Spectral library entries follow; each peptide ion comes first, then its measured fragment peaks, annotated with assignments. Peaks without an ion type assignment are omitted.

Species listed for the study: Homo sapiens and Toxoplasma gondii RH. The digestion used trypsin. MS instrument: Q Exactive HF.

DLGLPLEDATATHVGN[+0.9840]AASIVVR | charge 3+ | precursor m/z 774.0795
<peaks>
m/z 175.120 intensidad 101 y_1
m/z 201.124 intensidad 115 a_2
m/z 229.119 intensidad 122 b_2
m/z 286.140 intensidad 197 b_3
m/z 455.215 intensidad 78 int(PLED)
m/z 791.921 intensidad 65 y_16^2
m/z 812.462 intensidad 140 y_8-H2O
m/z 830.474 intensidad 86 y_8
m/z 856.433 intensidad 114 y_17^2
m/z 887.494 intensidad 999 y_9
m/z 961.505 intensidad 646 y_19^2
m/z 986.565 intensidad 509 y_10
m/z 1046.545 intensidad 185 y_21^2
m/z 1123.618 intensidad 295 y_11
</peaks>
Confidence: secure, 98%

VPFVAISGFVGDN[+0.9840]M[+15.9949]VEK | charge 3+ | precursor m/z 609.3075
<peaks>
m/z 120.081 intensidad 161 immonium F
m/z 129.103 intensidad 61 y_1-H2O
m/z 147.113 intensidad 33 y_1
m/z 197.129 intensidad 23 b_2
m/z 201.125 intensidad 28 int(IS)
m/z 245.130 intensidad 38 int(PF)
m/z 258.145 intensidad 27 y_2-H2O
m/z 276.158 intensidad 34 y_2
m/z 329.184 intensidad 18 int(AISG)
m/z 344.198 intensidad 129 b_3
m/z 375.225 intensidad 73 y_3
m/z 415.234 intensidad 194 int(PFVA)
m/z 443.272 intensidad 51 b_4
m/z 458.262 intensidad 107 y_4-CH4SO
m/z 514.305 intensidad 192 b_5
m/z 522.259 intensidad 87 y_4
m/z 573.286 intensidad 209 y_5-CH4SO
m/z 627.390 intensidad 61 b_6
m/z 637.290 intensidad 295 y_5
m/z 745.338 intensidad 635 y_7-CH4SO
m/z 753.424 intensidad 141 b_8-H2O
m/z 771.441 intensidad 280 b_8
m/z 809.335 intensidad 999 y_7
m/z 844.406 intensidad 104 y_8-CH4SO
m/z 908.411 intensidad 210 y_8
</peaks>
Confidence: secure, 99%